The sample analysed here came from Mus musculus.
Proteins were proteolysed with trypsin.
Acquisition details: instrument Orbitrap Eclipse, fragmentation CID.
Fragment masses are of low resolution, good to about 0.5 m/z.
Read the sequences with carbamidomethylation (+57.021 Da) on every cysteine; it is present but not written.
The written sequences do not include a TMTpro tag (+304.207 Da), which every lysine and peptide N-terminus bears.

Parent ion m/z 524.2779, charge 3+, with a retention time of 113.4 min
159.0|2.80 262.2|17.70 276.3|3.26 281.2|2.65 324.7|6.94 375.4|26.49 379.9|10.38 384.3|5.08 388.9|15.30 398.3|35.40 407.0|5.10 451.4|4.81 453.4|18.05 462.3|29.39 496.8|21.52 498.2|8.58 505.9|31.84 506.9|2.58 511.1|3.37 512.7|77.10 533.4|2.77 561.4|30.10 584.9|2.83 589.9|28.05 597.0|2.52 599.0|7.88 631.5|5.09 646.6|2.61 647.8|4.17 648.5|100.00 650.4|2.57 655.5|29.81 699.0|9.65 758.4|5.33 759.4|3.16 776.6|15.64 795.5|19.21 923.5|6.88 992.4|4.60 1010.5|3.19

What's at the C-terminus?
Arginine, R.

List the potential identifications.
  LDDFQSWLSR: 0.99

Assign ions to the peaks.
mz,ion
262.2,y2
375.4,y3
561.4,y4
281.2,y4^2+
776.6,y6
388.9,y6^2+
533.4,b2
795.5,b4
398.3,b4^2+
1010.5,b6
505.9,b6^2+
599.0,b7^2+
655.5,b8^2+
699.0,b9^2+
379.9,y6-H2O^2+
511.1,y8-H2O^2+
496.8,b6-H2O^2+
589.9,b7-H2O^2+
646.6,b8-H2O^2+
453.4,b5-H2O^2+ or y7-H2O^2+
462.3,y7^2+ or b5^2+
648.5,y5 or b3
159.0,immonium W

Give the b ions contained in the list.
b2, b4, b6, b7, b8 and b9.

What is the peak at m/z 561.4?
m/z 561.4 is assigned as y4, that is, the last 4 residues (WLSR), charge 1+.

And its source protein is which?
Spectrin beta chain, non-erythrocytic 1 (Sptbn1, Q62261), residues 1071 to 1080.